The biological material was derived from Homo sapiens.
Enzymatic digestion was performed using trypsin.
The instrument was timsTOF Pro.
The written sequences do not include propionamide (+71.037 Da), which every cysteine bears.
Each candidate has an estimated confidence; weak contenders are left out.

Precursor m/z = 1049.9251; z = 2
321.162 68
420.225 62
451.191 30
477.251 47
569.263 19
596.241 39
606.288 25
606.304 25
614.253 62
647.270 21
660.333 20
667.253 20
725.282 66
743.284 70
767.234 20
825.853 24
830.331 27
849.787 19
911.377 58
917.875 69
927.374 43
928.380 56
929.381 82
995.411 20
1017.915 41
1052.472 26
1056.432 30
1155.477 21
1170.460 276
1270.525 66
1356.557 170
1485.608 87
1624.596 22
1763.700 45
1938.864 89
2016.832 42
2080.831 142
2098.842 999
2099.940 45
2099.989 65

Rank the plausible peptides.
TYADYESVNECM(+15.99)EGVCK
How sure: secure, 99%
Next best: -

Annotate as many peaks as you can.
321.162 y2 +CK, 420.225 y3 +V, 477.251 y4 +G, 606.288 y5 +E, 927.374 y7 +CM(+15.99), 1056.432 y8 +E, 1170.460 y9 +N, 1356.557 y11 +SV, 1485.608 y12 +E, 1763.700 y14 +DY, 917.875 y15++ +A, 451.191 b4, 614.253 b5 +Y, 743.284 b6 +E, 830.331 b7 +S, 929.381 b8 +V, 596.241 b5-H2O, 725.282 b6-H2O, 911.377 b8-H2O, 2098.842 precursor

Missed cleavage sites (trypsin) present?
No missed sites.

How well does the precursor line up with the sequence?
theoretical_mz=1049.9237; error=+1.3 ppm.